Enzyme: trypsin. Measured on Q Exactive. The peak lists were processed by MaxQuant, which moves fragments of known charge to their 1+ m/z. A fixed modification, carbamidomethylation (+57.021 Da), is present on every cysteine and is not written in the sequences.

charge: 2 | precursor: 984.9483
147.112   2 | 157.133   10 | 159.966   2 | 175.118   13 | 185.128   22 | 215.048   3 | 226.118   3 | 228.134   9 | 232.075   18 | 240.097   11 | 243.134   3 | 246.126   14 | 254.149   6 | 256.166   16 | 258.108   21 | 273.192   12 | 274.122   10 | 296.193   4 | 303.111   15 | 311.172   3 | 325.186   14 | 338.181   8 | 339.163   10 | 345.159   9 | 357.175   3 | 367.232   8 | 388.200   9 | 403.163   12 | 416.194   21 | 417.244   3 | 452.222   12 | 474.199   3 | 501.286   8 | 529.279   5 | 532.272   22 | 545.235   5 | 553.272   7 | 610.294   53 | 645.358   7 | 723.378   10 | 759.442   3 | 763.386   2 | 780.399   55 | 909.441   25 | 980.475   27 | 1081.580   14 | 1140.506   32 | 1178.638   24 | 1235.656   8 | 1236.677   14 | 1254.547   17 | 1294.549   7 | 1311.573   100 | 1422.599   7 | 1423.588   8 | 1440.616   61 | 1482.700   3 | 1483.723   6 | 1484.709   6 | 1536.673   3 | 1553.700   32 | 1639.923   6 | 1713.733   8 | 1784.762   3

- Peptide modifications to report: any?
  No, none to report.

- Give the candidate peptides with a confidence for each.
  LAACLEGNCAEGLGTNYR
Match confidence: 99%
Other possibilities: nothing close

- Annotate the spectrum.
  175.118 y1 +R, 338.181 y2 +Y, 452.222 y3 +N, 553.272 y4 +T, 610.294 y5 +G, 723.378 y6 +L, 780.399 y7 +G, 909.441 y8 +E, 980.475 y9 +A, 1140.506 y10 +C, 1254.547 y11 +N, 1311.573 y12 +G, 1440.616 y13 +E, 1553.700 y14 +L, 1713.733 y15 +C, 1784.762 y16 +A, 185.128 b2 +LA, 256.166 b3 +A, 416.194 b4 +C, 529.279 b5 +L, 1294.549 y12-17, 1422.599 y13-18, 1423.588 y13-17, 1536.673 y14-17, 157.133 a2, 388.200 a4, 501.286 a5, 228.134 int(GLG), 232.075 int(AC), 240.097 int(AEG-18), 243.134 int(LE), 246.126 int(CL-28), 258.108 int(AEG), 274.122 int(CL), 303.111 int(AAC), 345.159 int(ACL), 357.175 int(EGLG), 403.163 int(CLE), 474.199 int(ACLE)

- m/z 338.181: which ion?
  m/z 338.181, ion y2, the last 2 residues (YR), charge 1+.

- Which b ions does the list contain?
  b2, b3, b4 and b5.

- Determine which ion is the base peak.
  That's y12 at m/z 1311.573, in other words the last 12 residues (GNCAEGLGTNYR), charge 1+.